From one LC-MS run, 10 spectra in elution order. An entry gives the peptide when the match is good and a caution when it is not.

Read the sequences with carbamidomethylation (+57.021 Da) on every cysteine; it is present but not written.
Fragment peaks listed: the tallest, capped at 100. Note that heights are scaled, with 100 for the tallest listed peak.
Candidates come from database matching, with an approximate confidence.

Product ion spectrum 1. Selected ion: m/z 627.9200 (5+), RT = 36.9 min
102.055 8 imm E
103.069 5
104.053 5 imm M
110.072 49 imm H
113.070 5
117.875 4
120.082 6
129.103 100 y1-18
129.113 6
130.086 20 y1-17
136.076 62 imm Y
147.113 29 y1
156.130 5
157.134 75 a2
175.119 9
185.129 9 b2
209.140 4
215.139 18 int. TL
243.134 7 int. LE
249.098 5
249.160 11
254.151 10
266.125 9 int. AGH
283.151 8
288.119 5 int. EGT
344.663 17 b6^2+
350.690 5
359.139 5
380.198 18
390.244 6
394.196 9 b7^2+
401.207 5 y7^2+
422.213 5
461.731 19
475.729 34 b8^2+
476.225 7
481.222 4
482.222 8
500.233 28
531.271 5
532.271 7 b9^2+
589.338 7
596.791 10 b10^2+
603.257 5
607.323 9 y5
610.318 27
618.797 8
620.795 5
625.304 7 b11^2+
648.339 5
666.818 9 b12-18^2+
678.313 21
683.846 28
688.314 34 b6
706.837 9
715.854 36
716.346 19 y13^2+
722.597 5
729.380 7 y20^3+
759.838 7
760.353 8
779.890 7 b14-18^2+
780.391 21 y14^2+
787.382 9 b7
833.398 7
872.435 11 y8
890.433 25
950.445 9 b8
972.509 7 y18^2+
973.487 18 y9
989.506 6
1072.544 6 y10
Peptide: ALNDHHVYLEGTLLKPN[+0.9840]M[+15.9949]VTAGHACTKK - 0.75 or ALNDHHVYLEGTLLKPNM[+15.9949]VTAGHACTKK picked at isotope +1 - 0.10
From protein: Fructose-bisphosphate aldolase B (ALDOB, P05062) | Location: 216-243 | Neutral mass: 3134.564 Da

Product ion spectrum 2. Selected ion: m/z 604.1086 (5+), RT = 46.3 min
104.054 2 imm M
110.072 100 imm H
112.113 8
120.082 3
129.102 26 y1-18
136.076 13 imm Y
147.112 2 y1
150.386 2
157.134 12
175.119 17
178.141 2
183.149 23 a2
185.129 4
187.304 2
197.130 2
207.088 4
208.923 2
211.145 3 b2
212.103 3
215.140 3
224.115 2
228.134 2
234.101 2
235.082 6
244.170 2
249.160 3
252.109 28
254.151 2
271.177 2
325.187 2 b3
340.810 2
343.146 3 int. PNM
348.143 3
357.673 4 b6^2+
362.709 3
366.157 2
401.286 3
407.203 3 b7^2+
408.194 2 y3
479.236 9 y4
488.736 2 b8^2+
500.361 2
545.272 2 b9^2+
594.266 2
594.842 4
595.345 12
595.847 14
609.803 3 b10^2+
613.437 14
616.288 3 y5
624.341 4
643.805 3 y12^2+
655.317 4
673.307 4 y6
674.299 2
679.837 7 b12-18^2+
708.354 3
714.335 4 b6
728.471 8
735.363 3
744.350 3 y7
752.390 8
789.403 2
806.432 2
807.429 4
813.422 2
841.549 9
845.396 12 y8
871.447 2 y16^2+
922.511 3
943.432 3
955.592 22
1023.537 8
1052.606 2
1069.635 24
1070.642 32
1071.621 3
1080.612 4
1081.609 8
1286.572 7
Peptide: [+26.0157]-ALNDHHVYLEGTLLKPNMVTAGHACTK - 0.80
Neutral mass: 3015.507 Da

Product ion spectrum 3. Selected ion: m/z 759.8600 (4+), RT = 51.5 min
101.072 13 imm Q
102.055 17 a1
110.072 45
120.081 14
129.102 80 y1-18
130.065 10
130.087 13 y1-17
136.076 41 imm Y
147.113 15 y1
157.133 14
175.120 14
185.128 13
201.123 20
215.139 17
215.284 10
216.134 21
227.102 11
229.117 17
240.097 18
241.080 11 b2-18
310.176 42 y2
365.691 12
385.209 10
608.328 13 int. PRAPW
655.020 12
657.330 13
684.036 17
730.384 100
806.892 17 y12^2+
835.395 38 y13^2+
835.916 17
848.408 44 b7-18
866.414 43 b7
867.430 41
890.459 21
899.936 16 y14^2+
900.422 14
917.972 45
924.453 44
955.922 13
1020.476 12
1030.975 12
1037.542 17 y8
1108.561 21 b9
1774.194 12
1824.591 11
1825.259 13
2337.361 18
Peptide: EEPRAPWIEQEGPEYWDRNTQIYK picked at isotope +2 - 0.70 or EEPRAPWIEQ[+0.9840]EGPEYWDRNTQIYK picked at isotope +1 - 0.20
From protein: HLA class I histocompatibility antigen, B alpha chain (HLA-B, P01889) | Location: 69-92 | Neutral mass: 3035.411 Da (M+2 peak)

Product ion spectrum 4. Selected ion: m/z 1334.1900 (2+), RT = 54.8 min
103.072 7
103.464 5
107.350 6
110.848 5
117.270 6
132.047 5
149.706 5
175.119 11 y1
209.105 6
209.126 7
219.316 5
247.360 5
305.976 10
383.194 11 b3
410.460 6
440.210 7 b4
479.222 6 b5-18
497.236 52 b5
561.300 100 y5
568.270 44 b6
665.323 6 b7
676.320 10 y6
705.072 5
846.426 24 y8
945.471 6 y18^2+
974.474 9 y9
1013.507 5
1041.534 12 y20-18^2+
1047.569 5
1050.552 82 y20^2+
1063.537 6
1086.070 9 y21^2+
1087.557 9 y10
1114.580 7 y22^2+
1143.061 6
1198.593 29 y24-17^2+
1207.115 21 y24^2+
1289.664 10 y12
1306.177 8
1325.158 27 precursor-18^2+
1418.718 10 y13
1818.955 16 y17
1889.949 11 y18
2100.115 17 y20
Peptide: [+26.0157]-LDQGGAPLAGTNKETTIQGLDGLSER - 0.90
Modified residues: an acetaldehyde adduct on the N-terminus | Matched intensity: 83% | From protein: Fructose-bisphosphate aldolase B (ALDOB, P05062) | Location: 109-134 | Neutral mass: 2666.365 Da

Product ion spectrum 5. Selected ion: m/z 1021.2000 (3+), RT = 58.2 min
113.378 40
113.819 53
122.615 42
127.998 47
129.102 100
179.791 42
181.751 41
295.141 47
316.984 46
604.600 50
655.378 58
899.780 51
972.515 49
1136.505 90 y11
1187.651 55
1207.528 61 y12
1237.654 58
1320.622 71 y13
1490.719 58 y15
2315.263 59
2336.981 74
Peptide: KELSEIAQSIVAN[+0.9840]GKGILAADESVGTMGNR picked at isotope +2 - 0.40 or KELSEIAQSIVANGKGILAADESVGTMGNR picked at isotope +3 - 0.20
Neutral mass: 3060.578 Da (M+2 peak)

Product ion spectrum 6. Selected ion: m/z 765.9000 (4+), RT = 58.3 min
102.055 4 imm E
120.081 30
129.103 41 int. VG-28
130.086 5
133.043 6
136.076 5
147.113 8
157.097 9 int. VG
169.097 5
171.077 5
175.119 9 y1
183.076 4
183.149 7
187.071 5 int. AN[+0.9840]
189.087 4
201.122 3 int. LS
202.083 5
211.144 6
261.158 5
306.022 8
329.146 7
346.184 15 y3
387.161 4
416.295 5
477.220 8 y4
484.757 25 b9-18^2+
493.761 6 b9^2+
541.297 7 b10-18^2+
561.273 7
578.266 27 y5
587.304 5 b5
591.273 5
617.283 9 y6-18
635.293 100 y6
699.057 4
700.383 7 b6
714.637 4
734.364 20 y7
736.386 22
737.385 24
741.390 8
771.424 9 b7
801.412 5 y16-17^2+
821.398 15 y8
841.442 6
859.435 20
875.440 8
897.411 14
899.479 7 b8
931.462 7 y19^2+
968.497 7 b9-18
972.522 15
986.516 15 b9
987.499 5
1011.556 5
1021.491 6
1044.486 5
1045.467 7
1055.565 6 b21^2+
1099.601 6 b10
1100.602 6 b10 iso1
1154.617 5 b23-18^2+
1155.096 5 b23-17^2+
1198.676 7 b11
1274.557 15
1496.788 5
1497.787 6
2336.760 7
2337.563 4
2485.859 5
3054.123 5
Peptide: KELSEIAQSIVAN[+0.9840]GKGILAADESVGTMGNR picked at isotope +1 - 0.90
Modified residues: deamidation on N13 | Matched intensity: 55% | From protein: Fructose-bisphosphate aldolase B (ALDOB, P05062) | Location: 14-43 | Neutral mass: 3059.571 Da (M+1 peak)

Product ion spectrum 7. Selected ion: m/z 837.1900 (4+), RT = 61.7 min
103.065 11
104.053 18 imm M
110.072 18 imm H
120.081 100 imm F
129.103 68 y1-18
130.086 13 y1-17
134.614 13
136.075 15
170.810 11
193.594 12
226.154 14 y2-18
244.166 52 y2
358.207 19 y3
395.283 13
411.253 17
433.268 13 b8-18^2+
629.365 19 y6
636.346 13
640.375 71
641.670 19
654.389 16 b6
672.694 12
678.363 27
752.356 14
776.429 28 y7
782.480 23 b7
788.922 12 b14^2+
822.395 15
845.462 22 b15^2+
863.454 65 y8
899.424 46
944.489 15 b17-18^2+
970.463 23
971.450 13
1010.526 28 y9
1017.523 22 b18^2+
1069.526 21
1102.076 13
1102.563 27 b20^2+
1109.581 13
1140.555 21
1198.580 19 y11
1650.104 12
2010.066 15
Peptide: ARLEALKTPGTWN[+0.9840]HITDQIGMFSFTGLNPK picked at isotope +1 - 0.85
Modified residues: deamidation on N13 | Matched intensity: 58% | From protein: Aspartate aminotransferase, cytoplasmic (GOT1, P17174) | Location: 340-369 | Neutral mass: 3344.731 Da (M+1 peak)

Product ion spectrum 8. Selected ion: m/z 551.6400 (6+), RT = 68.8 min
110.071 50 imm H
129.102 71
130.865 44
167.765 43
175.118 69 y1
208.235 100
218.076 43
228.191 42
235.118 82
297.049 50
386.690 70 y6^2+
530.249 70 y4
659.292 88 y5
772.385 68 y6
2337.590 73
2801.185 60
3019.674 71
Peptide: LPHSVLLEIQKELLDYKGVGISVLEMSHR picked at isotope +1 - 0.50 or LPHSVLLEIQ[+0.9840]KELLDYKGVGISVLEMSHR - 0.10
Neutral mass: 3303.796 Da (M+1 peak)

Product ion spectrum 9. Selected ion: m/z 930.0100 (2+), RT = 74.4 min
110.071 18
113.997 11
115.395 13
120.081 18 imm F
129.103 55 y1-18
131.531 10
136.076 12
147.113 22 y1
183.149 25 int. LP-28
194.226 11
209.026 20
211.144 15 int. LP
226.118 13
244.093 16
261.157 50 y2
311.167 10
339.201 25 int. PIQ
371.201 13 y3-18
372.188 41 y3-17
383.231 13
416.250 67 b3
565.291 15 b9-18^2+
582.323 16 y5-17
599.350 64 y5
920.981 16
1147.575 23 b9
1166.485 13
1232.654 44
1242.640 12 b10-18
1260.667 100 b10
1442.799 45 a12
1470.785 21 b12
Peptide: [+42.0106]-LFLDRDLMTLPIQNK - 0.40
Neutral mass: 1858.005 Da

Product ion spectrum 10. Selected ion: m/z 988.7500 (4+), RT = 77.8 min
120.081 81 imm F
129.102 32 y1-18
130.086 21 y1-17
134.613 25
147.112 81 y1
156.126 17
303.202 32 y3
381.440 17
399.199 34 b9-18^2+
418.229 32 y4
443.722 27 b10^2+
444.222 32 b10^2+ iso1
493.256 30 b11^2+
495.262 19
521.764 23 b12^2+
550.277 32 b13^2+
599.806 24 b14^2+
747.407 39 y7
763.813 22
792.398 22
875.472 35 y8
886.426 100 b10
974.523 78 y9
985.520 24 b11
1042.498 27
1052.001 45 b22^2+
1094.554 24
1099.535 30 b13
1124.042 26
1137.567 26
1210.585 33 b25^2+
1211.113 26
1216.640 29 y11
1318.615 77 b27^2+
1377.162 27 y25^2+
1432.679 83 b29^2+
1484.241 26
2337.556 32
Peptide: RGTGGVDTAAVGGVFDVSNADRLGFSEVELVQMVVDGVK picked at isotope +1 - 0.75 or RGTGGVDTAAVGGVFDVSN[+0.9840]ADRLGFSEVELVQMVVDGVK - 0.05
From protein: Creatine kinase B-type (CKB, P12277) | Location: 320-358 | Neutral mass: 3950.971 Da (M+1 peak)

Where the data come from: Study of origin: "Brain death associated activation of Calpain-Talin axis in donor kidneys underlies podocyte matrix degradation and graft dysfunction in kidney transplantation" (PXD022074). The sample was sourced from Homo sapiens. The study asks whether proteolytic degradation of podocyte cytoskeletal proteins in kidneys donated after brain death relates to post-transplant graft dysfunction. Pooled donor kidney biopsies from suboptimal and good outcome groups were separated by SDS-PAGE, and gel lanes were cut into slices for protein topography and migration analysis (PROTOMAP). Each pool was run in two aliquot lanes. Conditions of this sample: run type: fraction series; material: kidney cortex biopsy, pooled; fraction: gel slice 15. The sample was digested using trypsin. Acquired on Q Exactive HF.